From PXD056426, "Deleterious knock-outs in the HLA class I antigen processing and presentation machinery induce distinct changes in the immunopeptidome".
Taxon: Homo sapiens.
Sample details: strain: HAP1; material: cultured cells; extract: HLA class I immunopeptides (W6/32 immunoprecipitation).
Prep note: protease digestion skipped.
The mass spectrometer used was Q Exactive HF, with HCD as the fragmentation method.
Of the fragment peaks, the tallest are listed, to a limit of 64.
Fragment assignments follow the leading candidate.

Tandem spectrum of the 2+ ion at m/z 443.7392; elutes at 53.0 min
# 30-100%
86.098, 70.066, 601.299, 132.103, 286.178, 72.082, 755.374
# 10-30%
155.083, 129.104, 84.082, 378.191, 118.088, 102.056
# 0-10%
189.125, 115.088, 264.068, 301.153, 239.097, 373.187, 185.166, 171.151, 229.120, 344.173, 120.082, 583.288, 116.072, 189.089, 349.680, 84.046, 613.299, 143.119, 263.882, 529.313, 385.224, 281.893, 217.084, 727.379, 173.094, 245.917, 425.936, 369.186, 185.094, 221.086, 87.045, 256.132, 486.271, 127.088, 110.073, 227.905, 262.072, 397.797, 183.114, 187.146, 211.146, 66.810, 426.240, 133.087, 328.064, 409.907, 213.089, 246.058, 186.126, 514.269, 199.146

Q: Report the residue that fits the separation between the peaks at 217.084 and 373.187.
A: They sit 156.103 apart, and that matches arginine (R) (residue mass 156.101).

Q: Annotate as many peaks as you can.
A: 132.103 [y1] | 189.125 [y2] | 286.178 [y3] | 217.084 [b2] | 373.187 [b3] | 486.271 [b4] | 601.299 [b5] | 301.153 [b5++] | 349.680 [b6++] | 755.374 [b7] | 378.191 [b7++] | 583.288 [b5-H2O] | 369.186 [b7-H2O++] | 189.089 [a2] | 727.379 [a7] | 127.088 [internal-PG-CO] | 155.083 [internal-PG] | 185.094 [internal-DP-CO] | 213.089 [internal-DP] | 229.120 [internal-LD] | 385.224 [internal-RLD] | 514.269 [internal-ERLD] | 70.066 [immonium P] | 84.046 [immonium E-H2O] | 86.098 [immonium L/I] | 102.056 [immonium E]

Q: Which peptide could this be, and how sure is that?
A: SERLDPGL (confident)

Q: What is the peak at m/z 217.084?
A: m/z 217.084 is b2: the first 2 residues (SE), charge 1+.